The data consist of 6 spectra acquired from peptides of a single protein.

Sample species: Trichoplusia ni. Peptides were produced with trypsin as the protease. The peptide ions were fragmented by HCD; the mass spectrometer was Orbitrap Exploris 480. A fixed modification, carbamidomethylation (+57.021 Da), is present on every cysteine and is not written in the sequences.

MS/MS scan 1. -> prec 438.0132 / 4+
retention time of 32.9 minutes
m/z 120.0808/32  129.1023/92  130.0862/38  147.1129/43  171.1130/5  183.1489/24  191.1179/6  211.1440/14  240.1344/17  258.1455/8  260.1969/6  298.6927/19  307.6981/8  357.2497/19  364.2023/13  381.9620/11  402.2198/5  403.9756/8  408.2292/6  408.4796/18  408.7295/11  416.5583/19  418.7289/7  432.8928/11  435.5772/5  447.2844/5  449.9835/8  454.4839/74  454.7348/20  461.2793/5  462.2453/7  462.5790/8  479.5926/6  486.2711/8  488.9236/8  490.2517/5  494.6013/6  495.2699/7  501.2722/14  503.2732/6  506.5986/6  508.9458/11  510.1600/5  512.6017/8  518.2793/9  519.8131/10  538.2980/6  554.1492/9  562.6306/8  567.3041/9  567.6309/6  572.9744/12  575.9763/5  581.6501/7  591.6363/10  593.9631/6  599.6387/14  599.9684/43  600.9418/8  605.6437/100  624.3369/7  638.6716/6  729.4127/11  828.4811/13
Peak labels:
m/z 147.1129: y1+
m/z 260.1969: y2+
m/z 357.2497: y3+
m/z 307.6981: y5++
m/z 729.4127: y6+
m/z 828.4811: y7+
m/z 519.8131: y9++
m/z 461.2793: b8++
m/z 129.1023: y1-H2O+
m/z 130.0862: y1-NH3+
m/z 298.6927: y5-H2O++
m/z 240.1344: b2-NH3+
m/z 120.0808: b2-H2O++
m/z 624.3369: b11-NH3++
Proposed peptide: KQQKPTPIVDEKPIK
Confidence in the match: 0.99

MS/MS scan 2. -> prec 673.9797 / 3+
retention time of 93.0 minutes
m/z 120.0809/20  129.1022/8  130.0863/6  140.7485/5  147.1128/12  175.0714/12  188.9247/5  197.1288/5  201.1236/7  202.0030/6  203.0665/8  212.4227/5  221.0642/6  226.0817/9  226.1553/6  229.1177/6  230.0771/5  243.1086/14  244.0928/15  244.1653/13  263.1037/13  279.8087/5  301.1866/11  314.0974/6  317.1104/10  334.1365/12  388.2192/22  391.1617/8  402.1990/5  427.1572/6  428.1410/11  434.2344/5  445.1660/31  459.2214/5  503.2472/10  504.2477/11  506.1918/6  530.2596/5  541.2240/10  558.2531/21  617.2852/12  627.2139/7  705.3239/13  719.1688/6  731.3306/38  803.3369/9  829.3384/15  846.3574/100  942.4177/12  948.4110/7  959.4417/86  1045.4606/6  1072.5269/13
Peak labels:
m/z 147.1128: y1+
m/z 244.1653: y2+
m/z 301.1866: y3+
m/z 388.2192: y4+
m/z 503.2472: y5+
m/z 617.2852: y6+
m/z 731.3306: y7+
m/z 846.3574: y8+
m/z 959.4417: y9+
m/z 1072.5269: y10+
m/z 203.0665: b2+
m/z 317.1104: b3+
m/z 445.1660: b4+
m/z 558.2531: b5+
m/z 705.3239: b6+
m/z 948.4110: b8+
m/z 129.1022: y1-H2O+
m/z 130.0863: y1-NH3+
m/z 226.1553: y2-H2O+
m/z 829.3384: y8-NH3+
m/z 942.4177: y9-NH3+
m/z 427.1572: b4-H2O+
m/z 428.1410: b4-NH3+
m/z 541.2240: b5-NH3+
m/z 175.0714: a2+
m/z 530.2596: a5+
m/z 201.1236: internal LD-CO
m/z 229.1177: internal LD
m/z 230.0771: internal DN
m/z 243.1086: internal NQ
m/z 244.0928: internal DQ
m/z 263.1037: internal FD
m/z 391.1617: internal FDQ
m/z 504.2477: internal QLFD
m/z 120.0809: immonium F
Proposed peptide: DSNQLFDQILDNNDSGPK
Confidence in the match: 0.99

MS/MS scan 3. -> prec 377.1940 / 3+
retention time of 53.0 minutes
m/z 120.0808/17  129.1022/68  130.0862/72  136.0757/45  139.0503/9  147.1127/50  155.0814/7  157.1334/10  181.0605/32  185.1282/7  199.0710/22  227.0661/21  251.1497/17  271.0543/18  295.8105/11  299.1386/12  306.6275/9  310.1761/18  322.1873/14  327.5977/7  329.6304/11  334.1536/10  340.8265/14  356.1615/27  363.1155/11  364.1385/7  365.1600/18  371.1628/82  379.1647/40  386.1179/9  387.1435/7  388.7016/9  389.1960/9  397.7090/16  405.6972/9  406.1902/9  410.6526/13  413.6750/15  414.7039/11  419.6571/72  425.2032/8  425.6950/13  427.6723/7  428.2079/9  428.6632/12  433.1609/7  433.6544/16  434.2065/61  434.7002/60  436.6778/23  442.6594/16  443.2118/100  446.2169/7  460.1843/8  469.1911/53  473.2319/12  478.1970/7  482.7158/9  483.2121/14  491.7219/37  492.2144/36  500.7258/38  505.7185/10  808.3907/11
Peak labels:
m/z 147.1127: y1+
m/z 310.1761: y2+
m/z 808.3907: y6+
m/z 185.1282: b2+
m/z 322.1873: b3+
m/z 129.1022: y1-H2O+
m/z 130.0862: y1-NH3+
m/z 157.1334: a2+
m/z 120.0808: immonium F
m/z 136.0757: immonium Y
Proposed peptide: ALHFSTYYK
Confidence in the match: 0.99

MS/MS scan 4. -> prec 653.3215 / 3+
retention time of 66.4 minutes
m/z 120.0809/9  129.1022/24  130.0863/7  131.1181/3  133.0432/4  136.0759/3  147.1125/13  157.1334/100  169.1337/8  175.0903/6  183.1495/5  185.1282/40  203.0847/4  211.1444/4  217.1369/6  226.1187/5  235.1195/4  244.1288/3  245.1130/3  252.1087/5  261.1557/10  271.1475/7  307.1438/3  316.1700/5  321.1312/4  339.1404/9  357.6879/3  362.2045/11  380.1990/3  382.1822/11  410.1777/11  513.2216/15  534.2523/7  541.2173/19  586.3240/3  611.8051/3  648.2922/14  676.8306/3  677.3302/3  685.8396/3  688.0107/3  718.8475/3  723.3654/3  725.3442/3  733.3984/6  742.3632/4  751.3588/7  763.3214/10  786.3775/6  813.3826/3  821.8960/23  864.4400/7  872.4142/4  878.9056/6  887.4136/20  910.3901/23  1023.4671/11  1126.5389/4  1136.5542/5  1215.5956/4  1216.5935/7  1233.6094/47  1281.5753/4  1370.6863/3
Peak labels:
m/z 147.1125: y1+
m/z 261.1557: y2+
m/z 362.2045: y3+
m/z 534.2523: y5+
m/z 648.2922: y6+
m/z 763.3214: y7+
m/z 910.3901: y8+
m/z 1023.4671: y9+
m/z 1136.5542: y10+
m/z 1233.6094: y11+
m/z 685.8396: y12++
m/z 786.3775: y14++
m/z 821.8960: y15++
m/z 887.4136: y16++
m/z 185.1282: b2+
m/z 316.1700: b3+
m/z 725.3442: b7+
m/z 129.1022: y1-H2O+
m/z 130.0863: y1-NH3+
m/z 244.1288: y2-NH3+
m/z 1215.5956: y11-H2O+
m/z 1216.5935: y11-NH3+
m/z 676.8306: y12-H2O++
m/z 677.3302: y12-NH3++
m/z 813.3826: y15-NH3++
m/z 878.9056: y16-NH3++
m/z 157.1334: a2+
m/z 175.0903: internal MA-CO
m/z 183.1495: internal PI-CO
m/z 203.0847: internal MA
m/z 211.1444: internal PI
m/z 235.1195: internal HP
m/z 252.1087: internal NH
m/z 321.1312: internal SNH-H2O
m/z 339.1404: internal SNH
m/z 410.1777: internal ASNH
m/z 586.3240: internal PIIFD
m/z 120.0809: immonium F
Proposed peptide: ALMASNHPIIFDNGDTNK
Confidence in the match: 0.99

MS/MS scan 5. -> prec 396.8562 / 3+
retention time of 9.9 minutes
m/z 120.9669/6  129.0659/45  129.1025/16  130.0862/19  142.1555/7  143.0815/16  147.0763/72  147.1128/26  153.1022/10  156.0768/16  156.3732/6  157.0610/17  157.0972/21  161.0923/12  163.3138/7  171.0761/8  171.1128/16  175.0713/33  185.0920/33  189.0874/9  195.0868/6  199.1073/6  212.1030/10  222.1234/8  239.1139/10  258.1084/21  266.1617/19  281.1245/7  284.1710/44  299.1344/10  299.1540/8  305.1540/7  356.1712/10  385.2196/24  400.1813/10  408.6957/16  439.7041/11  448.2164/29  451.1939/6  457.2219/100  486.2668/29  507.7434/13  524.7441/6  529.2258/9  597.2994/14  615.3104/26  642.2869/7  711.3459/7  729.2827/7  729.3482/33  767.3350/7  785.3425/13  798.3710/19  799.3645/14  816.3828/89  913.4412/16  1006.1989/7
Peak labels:
m/z 147.1128: y1+
m/z 284.1710: y2+
m/z 385.2196: y3+
m/z 486.2668: y4+
m/z 615.3104: y5+
m/z 729.3482: y6+
m/z 816.3828: y7+
m/z 408.6957: y7++
m/z 913.4412: y8+
m/z 457.2219: y8++
m/z 507.7434: y9++
m/z 175.0713: b2+
m/z 129.1025: y1-H2O+
m/z 130.0862: y1-NH3+
m/z 266.1617: y2-H2O+
m/z 597.2994: y5-H2O+
m/z 299.1540: y5-H2O++
m/z 711.3459: y6-H2O+
m/z 356.1712: y6-H2O++
m/z 798.3710: y7-H2O+
m/z 799.3645: y7-NH3+
m/z 400.1813: y7-NH3++
m/z 448.2164: y8-H2O++
m/z 157.0610: b2-H2O+
m/z 258.1084: b3-H2O+
m/z 147.0763: a2+
m/z 157.0972: internal PS-CO
m/z 161.0923: internal ST-CO
m/z 171.0761: internal ST-H2O
m/z 171.1128: internal TP-CO
m/z 185.0920: internal PS
m/z 189.0874: internal ST
m/z 199.1073: internal TP
m/z 239.1139: internal TH
m/z 281.1245: internal PSN-H2O
m/z 299.1344: internal PSN
m/z 529.2258: internal PSNET
Proposed peptide: SSTPSNETTHK
Confidence in the match: 0.99

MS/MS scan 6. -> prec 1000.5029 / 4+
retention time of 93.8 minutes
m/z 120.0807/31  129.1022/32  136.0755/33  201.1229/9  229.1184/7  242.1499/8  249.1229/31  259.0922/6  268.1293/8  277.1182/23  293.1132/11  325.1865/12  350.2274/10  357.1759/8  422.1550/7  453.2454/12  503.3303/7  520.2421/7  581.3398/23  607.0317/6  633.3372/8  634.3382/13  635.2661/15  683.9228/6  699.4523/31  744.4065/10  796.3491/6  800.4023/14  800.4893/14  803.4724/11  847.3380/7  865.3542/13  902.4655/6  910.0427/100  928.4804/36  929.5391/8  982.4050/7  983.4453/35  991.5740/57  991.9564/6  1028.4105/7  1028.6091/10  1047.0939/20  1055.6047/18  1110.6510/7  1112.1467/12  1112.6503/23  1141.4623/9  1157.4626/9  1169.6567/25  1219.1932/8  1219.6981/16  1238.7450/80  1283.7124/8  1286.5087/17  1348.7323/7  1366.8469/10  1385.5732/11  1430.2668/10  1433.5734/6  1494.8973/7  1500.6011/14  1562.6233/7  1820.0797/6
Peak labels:
m/z 503.3303: y4+
m/z 699.4523: y6+
m/z 350.2274: y6++
m/z 929.5391: y8+
m/z 1028.6091: y9+
m/z 1238.7450: y11+
m/z 1366.8469: y12+
m/z 683.9228: y12++
m/z 1494.8973: y13+
m/z 910.0427: y16++
m/z 607.0317: y16+++
m/z 991.5740: y17++
m/z 1055.6047: y18++
m/z 1112.1467: y19++
m/z 1169.6567: y20++
m/z 1219.1932: y21++
m/z 1283.7124: y22++
m/z 277.1182: b2+
m/z 796.3491: b7+
m/z 1141.4623: b10+
m/z 1433.5734: b12+
m/z 1562.6233: b13+
m/z 129.1022: y1-H2O+
m/z 803.4724: y14-NH3++
m/z 1047.0939: y18-NH3++
m/z 1286.5087: b11-H2O+
m/z 249.1229: a2+
m/z 201.1229: internal VT
m/z 229.1184: internal EV
m/z 242.1499: internal LQ
m/z 259.0922: internal EE
m/z 293.1132: internal EY
m/z 325.1865: internal PVQ
m/z 357.1759: internal DLQ
m/z 422.1550: internal EYE
m/z 453.2454: internal PVQQ
m/z 520.2421: internal DLQY
m/z 581.3398: internal PVQQK
m/z 635.2661: internal PSTSFD
m/z 120.0807: immonium F
m/z 136.0755: immonium Y
m/z 1112.6503: y19++ 13C
m/z 1219.6981: y21++ 13C
Proposed peptide: FEPSTSFDTEYEEVDLQYPVQQKPIVETPVVTRK
Confidence in the match: 0.99

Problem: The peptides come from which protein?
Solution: Centrosome-associated zinc finger protein CP190 (LOC113503303, A0A7E5WJU0).

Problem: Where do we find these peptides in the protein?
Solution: SSTPSNETTHK (152-162), DSNQLFDQILDNNDSGPK (324-341), KQQKPTPIVDEKPIK (392-406), ALHFSTYYK (456-464), FEPSTSFDTEYEEVDLQYPVQQKPIVETPVVTRK (629-662), ALMASNHPIIFDNGDTNK (812-829).

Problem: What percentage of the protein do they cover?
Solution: The coverage comes to 105 of 1468 residues, or 7%.